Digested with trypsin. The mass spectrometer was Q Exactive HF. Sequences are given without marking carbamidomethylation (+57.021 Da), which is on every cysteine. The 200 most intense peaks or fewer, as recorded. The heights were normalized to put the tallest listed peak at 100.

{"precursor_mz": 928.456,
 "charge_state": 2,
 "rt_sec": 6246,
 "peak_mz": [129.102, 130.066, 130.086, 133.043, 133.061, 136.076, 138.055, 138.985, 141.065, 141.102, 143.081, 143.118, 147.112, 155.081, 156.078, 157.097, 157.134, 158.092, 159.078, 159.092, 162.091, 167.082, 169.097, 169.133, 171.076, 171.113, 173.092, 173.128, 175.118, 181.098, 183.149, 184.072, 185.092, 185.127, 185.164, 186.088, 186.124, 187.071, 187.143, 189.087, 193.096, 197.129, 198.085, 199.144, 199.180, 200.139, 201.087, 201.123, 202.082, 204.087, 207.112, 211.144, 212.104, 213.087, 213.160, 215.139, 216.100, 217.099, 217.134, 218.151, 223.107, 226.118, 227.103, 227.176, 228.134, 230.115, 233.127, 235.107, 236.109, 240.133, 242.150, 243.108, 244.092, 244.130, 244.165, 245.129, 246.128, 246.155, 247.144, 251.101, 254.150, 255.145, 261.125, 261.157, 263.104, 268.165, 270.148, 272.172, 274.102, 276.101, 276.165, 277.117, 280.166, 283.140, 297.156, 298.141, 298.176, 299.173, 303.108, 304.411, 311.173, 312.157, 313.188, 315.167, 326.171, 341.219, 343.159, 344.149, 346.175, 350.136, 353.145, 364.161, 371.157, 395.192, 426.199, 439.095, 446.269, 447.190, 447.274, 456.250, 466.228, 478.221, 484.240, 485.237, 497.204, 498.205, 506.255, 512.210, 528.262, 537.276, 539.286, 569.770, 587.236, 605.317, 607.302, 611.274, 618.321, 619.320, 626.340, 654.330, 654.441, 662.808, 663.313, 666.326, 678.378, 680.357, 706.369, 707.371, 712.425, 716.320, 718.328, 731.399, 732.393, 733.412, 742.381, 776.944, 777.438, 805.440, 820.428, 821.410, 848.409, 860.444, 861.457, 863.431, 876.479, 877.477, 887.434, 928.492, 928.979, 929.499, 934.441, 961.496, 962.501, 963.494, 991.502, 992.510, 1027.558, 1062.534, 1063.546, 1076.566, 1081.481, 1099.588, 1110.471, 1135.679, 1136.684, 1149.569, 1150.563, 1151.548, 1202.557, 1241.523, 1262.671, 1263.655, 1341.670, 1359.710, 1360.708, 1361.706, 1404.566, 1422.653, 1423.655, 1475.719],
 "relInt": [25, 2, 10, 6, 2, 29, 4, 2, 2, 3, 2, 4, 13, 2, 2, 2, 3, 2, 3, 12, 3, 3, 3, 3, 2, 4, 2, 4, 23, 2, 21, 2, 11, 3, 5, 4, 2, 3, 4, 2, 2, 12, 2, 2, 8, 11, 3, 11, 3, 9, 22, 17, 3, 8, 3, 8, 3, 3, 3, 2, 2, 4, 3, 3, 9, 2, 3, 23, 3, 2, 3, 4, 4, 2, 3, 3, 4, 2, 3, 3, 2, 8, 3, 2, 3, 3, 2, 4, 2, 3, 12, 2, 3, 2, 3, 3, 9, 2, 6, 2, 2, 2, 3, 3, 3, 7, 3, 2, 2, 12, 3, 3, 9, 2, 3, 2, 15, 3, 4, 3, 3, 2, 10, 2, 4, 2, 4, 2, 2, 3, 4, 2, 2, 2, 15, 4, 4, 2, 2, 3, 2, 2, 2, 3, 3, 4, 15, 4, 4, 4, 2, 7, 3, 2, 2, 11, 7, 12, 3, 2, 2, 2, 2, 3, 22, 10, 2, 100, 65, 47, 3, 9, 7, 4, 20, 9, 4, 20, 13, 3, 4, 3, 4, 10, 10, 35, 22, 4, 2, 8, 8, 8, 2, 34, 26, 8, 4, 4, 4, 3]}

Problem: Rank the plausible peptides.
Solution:
1. FSFDPLSADAVVTTETR, 99%

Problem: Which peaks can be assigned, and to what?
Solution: [(158.09, "y1-NH3"), (175.12, "y1"), (207.11, "a2"), (217.10, "b2-H2O"), (235.11, "b2"), (236.11, "b2+i"), (274.10, "internal-SAD"), (276.17, "y2"), (280.17, "internal-PLS-H2O"), (298.18, "internal-PLS"), (326.17, "internal-DPL"), (350.14, "internal-SFD"), (364.16, "b3-H2O"), (484.24, "internal-PLSAD"), (497.20, "b4"), (498.21, "b4+i"), (506.26, "y4"), (607.30, "y5"), (680.36, "y13^2"), (706.37, "y6"), (707.37, "y6+i"), (805.44, "y7"), (876.48, "y8"), (877.48, "y8+i"), (991.50, "y9"), (992.51, "y9+i"), (1062.53, "y10"), (1063.55, "y10+i"), (1149.57, "y11"), (1150.56, "y11+i"), (1359.71, "y13"), (1360.71, "y13+i"), (1361.71, "y13+2i")]

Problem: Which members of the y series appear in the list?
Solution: y1, y2, y4, y5, y6, y7, y8, y9, y10, y11 and y13.

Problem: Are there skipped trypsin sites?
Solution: Missed sites: 0.

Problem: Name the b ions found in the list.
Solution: b2 and b4.

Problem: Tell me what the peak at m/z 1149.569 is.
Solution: Peak m/z 1149.569 -> y11: the last 11 residues (SADAVVTTETR), charge 1+.